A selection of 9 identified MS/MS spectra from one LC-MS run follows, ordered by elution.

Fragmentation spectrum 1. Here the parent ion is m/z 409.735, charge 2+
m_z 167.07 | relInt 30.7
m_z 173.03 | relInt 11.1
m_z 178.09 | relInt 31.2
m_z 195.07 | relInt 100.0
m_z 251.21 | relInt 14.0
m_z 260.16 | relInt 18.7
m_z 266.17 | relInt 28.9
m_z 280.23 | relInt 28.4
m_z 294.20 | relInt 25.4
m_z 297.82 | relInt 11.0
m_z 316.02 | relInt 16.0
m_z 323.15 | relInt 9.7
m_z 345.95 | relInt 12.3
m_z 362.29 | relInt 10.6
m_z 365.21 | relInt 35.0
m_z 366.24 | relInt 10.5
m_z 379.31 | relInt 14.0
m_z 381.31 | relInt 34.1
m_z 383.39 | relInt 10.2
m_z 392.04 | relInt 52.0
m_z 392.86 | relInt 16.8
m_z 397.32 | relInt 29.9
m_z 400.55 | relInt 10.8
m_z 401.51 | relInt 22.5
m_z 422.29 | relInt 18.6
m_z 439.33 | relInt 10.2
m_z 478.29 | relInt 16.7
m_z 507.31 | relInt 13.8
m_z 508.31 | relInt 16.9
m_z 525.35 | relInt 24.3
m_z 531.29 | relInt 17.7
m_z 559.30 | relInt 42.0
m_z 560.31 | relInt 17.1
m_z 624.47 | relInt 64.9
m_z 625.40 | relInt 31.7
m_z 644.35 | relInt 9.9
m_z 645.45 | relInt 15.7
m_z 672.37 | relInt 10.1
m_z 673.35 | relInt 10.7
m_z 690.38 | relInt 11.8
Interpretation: GHVQHLK
Chance of being right: 99%
Elemental formula: C36H59N13O9
Fragment assignments:
167.07 a2
195.07 b2
260.16 y2
266.17 a3
294.20 b3
379.31 y3-18
381.31 y6^2
397.32 y3
422.29 b4
508.31 y4-17
525.35 y4
531.29 a5
559.30 b5
560.31 b5 13C
624.47 y5
625.40 y5 13C
644.35 a6
672.37 b6

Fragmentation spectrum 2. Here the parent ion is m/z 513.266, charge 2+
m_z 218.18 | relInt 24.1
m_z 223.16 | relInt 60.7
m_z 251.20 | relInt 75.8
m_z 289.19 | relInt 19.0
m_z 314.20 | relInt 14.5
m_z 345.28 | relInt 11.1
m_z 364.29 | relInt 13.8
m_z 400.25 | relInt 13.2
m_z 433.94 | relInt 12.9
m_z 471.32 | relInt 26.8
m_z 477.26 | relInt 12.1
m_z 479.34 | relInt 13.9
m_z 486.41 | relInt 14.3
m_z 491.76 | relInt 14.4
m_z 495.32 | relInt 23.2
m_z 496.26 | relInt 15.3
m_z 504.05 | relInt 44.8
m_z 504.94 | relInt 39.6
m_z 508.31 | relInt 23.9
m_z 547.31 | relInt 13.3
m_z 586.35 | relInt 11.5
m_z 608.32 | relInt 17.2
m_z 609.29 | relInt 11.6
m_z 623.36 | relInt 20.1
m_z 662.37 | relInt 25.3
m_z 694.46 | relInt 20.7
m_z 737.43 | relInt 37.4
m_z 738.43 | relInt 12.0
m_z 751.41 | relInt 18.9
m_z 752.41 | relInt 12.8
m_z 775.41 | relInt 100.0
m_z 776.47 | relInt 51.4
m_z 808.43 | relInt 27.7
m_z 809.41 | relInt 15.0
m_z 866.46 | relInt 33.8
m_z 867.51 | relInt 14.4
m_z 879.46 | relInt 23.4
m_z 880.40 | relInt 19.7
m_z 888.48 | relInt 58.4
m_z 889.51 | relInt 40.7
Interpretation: HLIDEEAAK
Chance of being right: 99%
Elemental formula: C44H72N12O16
Fragment assignments:
218.18 y2
223.16 a2
251.20 b2
289.19 y3
364.29 b3
400.25 y4-18
479.34 b4
504.05 precursor-18^2
547.31 y5
608.32 b5
662.37 y6
737.43 b6
738.43 b6 13C
775.41 y7
776.47 y7 13C
808.43 b7
809.41 b7 13C
879.46 b8
888.48 y8
889.51 y8 13C

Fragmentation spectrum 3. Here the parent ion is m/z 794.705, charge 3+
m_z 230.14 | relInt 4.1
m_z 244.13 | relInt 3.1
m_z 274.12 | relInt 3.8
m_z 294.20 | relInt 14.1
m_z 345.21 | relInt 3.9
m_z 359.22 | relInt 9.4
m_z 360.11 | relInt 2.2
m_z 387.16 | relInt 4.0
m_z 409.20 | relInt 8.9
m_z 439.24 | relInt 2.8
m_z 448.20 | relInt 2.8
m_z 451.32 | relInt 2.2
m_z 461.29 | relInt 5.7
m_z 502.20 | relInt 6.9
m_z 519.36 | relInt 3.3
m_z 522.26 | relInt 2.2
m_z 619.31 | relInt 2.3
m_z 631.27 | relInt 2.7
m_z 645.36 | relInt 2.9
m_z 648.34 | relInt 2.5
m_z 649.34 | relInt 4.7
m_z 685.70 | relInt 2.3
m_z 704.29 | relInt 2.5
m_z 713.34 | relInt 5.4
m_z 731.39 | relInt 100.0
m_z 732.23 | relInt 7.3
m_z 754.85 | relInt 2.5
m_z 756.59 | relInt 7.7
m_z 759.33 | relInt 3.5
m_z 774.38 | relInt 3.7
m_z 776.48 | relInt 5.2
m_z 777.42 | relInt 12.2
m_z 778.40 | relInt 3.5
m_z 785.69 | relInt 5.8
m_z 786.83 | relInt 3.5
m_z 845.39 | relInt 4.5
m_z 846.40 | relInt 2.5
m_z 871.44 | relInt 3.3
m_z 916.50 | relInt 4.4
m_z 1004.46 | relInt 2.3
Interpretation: NEPLSENSPPVNTSAAESAQPDK
Chance of being right: 90%
Elemental formula: C98H156N28O41
Fragment assignments:
359.22 y3
360.11 y3 13C
645.36 y6
774.38 y7
845.39 y8
846.40 y8 13C
871.44 b8
916.50 y9

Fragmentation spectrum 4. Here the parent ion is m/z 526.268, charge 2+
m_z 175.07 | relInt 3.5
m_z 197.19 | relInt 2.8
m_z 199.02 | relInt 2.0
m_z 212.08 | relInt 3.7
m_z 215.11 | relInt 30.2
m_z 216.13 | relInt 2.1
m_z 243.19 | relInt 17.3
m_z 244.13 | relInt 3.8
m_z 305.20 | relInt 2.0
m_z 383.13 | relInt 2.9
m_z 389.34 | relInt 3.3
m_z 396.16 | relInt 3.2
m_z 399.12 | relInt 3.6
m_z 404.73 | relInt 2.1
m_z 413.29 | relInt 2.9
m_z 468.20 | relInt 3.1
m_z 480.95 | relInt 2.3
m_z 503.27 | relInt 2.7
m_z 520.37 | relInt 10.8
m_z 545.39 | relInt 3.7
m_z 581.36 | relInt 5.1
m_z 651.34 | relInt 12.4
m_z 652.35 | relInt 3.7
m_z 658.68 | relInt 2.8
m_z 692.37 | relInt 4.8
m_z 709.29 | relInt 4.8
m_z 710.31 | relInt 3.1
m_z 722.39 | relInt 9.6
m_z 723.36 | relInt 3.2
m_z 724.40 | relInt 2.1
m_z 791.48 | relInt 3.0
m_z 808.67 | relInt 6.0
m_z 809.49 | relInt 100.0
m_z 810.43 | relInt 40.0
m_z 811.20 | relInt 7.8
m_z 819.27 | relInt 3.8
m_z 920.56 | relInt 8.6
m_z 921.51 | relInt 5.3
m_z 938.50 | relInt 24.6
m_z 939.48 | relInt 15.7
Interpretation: IESAMMTIR
Chance of being right: 99%
Elemental formula: C43H78N12O14S2
Fragment assignments:
175.07 y1
215.11 a2
243.19 b2
389.34 y3
503.27 y4-17
520.37 y4
651.34 y5
652.35 y5 13C
722.39 y6
723.36 y6 13C
791.48 y7-18
809.49 y7
810.43 y7 13C
920.56 y8-18
938.50 y8
939.48 y8 13C

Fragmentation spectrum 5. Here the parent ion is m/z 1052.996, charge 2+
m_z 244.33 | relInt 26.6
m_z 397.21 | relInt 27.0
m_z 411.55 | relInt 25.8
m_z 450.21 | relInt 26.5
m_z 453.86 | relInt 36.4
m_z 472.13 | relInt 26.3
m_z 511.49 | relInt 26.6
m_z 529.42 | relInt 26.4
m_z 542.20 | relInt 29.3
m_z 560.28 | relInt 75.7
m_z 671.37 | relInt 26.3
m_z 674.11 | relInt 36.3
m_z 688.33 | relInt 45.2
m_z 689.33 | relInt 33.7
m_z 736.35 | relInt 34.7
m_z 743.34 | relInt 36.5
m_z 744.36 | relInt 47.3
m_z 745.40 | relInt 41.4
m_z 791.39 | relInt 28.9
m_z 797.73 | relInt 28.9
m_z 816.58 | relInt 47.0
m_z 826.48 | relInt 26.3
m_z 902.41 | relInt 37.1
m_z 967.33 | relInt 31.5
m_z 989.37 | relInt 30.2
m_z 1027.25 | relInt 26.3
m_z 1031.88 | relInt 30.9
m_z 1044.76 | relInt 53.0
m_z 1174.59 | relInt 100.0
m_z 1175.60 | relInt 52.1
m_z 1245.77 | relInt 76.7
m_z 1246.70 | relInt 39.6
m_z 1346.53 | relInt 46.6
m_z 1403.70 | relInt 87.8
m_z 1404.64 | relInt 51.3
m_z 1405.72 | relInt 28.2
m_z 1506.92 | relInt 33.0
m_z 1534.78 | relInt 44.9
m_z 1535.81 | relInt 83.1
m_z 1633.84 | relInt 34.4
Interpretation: GELGDVMGTAGSENVQGEVQK
Chance of being right: 90%
Elemental formula: C85H141N25O35S
Fragment assignments:
472.13 b5
560.28 y5
671.37 y6-17
674.11 y13^2
688.33 y6
1174.59 y11
1175.60 y11 13C
1245.77 y12
1246.70 y12 13C
1346.53 y13
1403.70 y14
1404.64 y14 13C
1534.78 y15
1633.84 y16

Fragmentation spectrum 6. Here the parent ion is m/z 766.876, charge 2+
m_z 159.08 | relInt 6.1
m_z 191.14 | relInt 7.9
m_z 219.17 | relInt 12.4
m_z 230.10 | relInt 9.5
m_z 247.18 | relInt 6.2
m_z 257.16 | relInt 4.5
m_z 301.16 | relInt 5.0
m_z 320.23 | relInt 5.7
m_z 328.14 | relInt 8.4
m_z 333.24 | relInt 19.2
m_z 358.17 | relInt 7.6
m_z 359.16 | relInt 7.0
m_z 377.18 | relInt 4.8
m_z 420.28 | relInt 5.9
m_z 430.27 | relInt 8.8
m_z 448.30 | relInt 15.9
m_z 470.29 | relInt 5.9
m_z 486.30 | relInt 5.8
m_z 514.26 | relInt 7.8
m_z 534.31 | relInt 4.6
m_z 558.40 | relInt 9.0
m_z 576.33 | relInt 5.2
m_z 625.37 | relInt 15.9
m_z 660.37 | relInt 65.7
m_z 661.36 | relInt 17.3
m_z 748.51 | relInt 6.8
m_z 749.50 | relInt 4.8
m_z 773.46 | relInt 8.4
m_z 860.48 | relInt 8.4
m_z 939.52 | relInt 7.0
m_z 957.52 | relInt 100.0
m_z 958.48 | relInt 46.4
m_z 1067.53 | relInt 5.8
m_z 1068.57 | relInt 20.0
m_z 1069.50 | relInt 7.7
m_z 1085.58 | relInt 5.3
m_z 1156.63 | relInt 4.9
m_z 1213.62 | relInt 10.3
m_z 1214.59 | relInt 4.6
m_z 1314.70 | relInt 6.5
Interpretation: FATGAQPSLPDDWK
Chance of being right: 90%
Elemental formula: C70H101N17O22
Fragment assignments:
159.08 Imm-W
191.14 a2
219.17 b2
320.23 b3
333.24 y2
377.18 b4
420.28 a5
430.27 b5-18 or y3-18
448.30 y3 or b5
470.29 y8-18^2
534.31 y9-18^2
558.40 b6-18
576.33 b6
660.37 y5
661.36 y5 13C
773.46 y6
860.48 y7
939.52 y8-18
957.52 y8
958.48 y8 13C
1068.57 b11-17 or y9-17
1156.63 y10
1213.62 y11
1214.59 y11 13C
1314.70 y12

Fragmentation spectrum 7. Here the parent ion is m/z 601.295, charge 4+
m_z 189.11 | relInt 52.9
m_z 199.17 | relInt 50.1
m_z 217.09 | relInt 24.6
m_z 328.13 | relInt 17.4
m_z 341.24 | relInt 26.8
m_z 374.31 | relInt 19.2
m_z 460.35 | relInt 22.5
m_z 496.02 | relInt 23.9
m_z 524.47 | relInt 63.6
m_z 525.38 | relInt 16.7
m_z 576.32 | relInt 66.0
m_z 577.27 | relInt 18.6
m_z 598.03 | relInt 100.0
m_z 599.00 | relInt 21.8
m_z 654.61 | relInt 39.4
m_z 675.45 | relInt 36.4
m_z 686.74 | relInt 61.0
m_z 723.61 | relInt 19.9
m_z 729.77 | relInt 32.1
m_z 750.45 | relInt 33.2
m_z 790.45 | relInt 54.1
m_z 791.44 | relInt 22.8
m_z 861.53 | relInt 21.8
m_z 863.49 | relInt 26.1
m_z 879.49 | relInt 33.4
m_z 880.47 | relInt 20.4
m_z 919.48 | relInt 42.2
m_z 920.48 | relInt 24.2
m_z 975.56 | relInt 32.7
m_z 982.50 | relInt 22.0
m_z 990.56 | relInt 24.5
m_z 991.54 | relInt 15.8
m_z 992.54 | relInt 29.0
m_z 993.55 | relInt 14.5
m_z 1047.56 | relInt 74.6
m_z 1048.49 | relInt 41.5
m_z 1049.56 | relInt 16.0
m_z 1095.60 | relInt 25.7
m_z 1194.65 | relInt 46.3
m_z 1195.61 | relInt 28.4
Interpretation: DTEGGAGHGSLIIFGAEDVSDAKR
Chance of being right: 99%
Elemental formula: C101H160N30O38
Fragment assignments:
189.11 a2
199.17 b2-18
217.09 b2
328.13 b3-18
374.31 y3
460.35 y8^2 or b5
496.02 y9^2
524.47 y10^2
576.32 y5
577.27 y5 13C
598.03 y11^2
654.61 y12^2
675.45 y6
686.74 y21^3
729.77 y22^3
790.45 y7
791.44 y7 13C
919.48 y8
920.48 y8 13C
982.50 b11
990.56 y9
991.54 y9 13C
1047.56 y10
1048.49 y10 13C
1095.60 b12
1194.65 y11
1195.61 y11 13C

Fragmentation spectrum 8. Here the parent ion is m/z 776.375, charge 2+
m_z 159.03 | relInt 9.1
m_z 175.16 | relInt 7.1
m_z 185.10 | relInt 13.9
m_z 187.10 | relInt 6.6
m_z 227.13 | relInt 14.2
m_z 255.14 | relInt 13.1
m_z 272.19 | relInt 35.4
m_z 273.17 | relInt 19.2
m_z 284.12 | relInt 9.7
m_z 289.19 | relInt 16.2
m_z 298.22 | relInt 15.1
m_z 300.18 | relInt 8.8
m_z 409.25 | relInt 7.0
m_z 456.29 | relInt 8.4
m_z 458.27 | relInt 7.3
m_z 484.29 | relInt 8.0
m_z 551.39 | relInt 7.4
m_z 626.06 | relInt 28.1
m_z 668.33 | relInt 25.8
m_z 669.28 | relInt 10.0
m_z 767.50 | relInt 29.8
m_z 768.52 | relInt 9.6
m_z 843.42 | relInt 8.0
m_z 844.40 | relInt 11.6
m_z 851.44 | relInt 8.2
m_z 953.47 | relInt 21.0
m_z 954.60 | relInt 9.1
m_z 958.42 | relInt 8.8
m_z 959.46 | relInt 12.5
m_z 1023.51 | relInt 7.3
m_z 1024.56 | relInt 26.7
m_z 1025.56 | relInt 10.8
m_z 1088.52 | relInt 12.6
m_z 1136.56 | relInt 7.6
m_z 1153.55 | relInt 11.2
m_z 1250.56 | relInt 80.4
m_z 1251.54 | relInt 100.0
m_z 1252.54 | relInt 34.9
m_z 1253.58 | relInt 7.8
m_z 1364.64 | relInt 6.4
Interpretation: TTVPEAWVGSDFSR
Chance of being right: 99%
Elemental formula: C69H102N18O23
Fragment assignments:
159.03 Imm-W
185.10 b2-18
284.12 b3-18
409.25 y3
626.06 y11^2
668.33 y6
669.28 y6 13C
953.47 y8
954.60 y8 13C
1024.56 y9
1025.56 y9 13C
1136.56 y10-17
1153.55 y10
1250.56 y11

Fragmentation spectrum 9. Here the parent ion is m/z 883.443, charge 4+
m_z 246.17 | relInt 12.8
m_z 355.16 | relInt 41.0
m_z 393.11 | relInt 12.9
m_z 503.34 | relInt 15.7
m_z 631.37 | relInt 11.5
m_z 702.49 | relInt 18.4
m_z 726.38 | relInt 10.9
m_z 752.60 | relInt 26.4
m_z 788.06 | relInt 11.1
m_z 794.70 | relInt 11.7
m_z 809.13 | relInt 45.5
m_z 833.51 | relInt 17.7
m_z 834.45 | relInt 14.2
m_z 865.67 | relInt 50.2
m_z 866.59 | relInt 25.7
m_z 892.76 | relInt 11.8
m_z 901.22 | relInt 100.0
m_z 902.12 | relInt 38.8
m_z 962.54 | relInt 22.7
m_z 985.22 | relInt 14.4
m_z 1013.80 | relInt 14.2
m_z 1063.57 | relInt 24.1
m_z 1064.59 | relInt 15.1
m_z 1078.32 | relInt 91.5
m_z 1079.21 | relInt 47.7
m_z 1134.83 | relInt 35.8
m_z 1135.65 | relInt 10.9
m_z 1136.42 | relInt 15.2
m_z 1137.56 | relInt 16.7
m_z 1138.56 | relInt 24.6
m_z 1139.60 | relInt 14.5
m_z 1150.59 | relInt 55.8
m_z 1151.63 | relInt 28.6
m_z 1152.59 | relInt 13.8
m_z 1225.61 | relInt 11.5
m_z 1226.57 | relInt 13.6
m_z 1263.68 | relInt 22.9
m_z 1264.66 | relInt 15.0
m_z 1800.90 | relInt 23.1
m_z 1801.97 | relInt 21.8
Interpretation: YAFEDVKHPETGEILAPAGEIISTEMAQNIEK
Chance of being right: 99%
Elemental formula: C156H244N38O53S
Fragment assignments:
503.34 y4
631.37 y5
702.49 y6
752.60 b13^2
794.70 b22^3
809.13 b14^2
833.51 y7
865.67 b15^2
901.22 b16^2
962.54 y8
985.22 b18^2
1013.80 b19^2
1063.57 y9
1064.59 y9 13C
1078.32 b20^2
1134.83 b21^2
1150.59 y10
1151.63 y10 13C
1225.61 b23-18^2
1263.68 y11
1264.66 y11 13C
1800.90 b16

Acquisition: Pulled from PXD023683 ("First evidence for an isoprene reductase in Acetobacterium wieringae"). Recorded for this sample: organism: enrichment culture (Acetobacterium wieringae and Comamonas sp.); material: cells; medium: H2/bicarbonate minimal medium; treatment: no isoprene; time: 10 days. Digested with trypsin. The fragmentation method was HCD, and the measurements were made on Orbitrap Fusion Lumos. MS2 resolution: low (0.5 m/z tolerance).